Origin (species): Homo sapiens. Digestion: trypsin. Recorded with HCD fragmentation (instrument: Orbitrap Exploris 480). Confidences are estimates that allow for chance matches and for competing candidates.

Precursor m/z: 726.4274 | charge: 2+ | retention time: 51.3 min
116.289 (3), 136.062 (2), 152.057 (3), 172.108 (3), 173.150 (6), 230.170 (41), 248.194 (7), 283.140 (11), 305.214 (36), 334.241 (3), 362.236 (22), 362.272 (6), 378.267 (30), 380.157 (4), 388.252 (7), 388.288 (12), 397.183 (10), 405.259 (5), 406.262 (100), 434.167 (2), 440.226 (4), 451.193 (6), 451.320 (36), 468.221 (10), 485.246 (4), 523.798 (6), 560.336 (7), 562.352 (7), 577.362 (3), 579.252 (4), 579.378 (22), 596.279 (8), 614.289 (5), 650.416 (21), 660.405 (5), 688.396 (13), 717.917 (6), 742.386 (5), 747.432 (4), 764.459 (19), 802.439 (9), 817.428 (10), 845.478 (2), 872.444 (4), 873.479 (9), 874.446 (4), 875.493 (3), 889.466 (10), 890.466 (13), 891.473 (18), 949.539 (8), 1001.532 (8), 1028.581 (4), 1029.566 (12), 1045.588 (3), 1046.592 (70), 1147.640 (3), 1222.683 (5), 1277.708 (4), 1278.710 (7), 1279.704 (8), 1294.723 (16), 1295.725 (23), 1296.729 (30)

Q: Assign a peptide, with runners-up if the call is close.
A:
1) [+304.2071]-TPGQNAQK[+304.2071] (99%)

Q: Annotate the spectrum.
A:
y1: 451.32
y2: 579.38
y3: 650.42
y4: 764.46
y6: 949.54
y7: 1046.59
y7++: 523.80
b1: 406.26
b3: 560.34
b4: 688.40
b5: 802.44
b6: 873.48
b7: 1001.53
y2-NH3: 562.35
y4-NH3: 747.43
y5-NH3: 875.49
y7-NH3: 1029.57
a1: 378.27
a4: 660.41
a6: 845.48
precursor-NH3++: 717.92
PGQ internal: 283.14
PGQN internal: 397.18
PGQNA internal: 468.22
PGQNAQ internal: 596.28
tag ion: 305.21